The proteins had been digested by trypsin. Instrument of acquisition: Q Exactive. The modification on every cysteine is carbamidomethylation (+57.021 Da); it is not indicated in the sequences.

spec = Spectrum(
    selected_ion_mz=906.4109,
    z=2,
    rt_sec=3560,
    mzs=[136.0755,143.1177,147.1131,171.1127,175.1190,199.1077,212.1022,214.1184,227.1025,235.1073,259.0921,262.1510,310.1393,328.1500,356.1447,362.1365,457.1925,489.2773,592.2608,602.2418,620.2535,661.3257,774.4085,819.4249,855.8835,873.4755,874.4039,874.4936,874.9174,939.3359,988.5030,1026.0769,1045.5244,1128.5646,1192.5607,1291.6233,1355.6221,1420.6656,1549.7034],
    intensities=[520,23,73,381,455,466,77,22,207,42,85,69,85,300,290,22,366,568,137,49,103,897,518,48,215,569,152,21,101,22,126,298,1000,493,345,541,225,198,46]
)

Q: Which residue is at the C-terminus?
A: It is arginine (R).

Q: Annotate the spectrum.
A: 175.12 y1 +R | 262.15 y2 +S | 489.28 y4 +IN | 661.33 y6 +GD | 774.41 y7 +I | 873.48 y8 +V | 988.50 y9 +D | 1045.52 y10 +G | 1192.56 y11 +M(+15.99) | 1355.62 y12 +Y | 855.88 y15²⁺ +PEE | 199.11 b2 +TP | 328.15 b3 +E | 457.19 b4 +E | 620.25 b5 +Y | 939.34 b8 +M(+15.99)GD | 1128.56 y11-CH4SO | 1291.62 y12-CH4SO | 1420.67 y13-CH4SO | 1549.70 y14-CH4SO | 310.14 b3-H2O | 602.24 b5-H2O | 171.11 a2 | 592.26 a5 | 874.40 precursor-CH4SO²⁺ | 227.10 int(PE) | 259.09 int(EE) | 356.14 int(PEE) | 136.08 Y immonium

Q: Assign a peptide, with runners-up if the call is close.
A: TPEEYM(+15.99)GDVIGDINSR
Match confidence: 0.95

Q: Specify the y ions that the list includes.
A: y1, y2, y4, y6, y7, y8, y9, y10, y11, y12 and y15.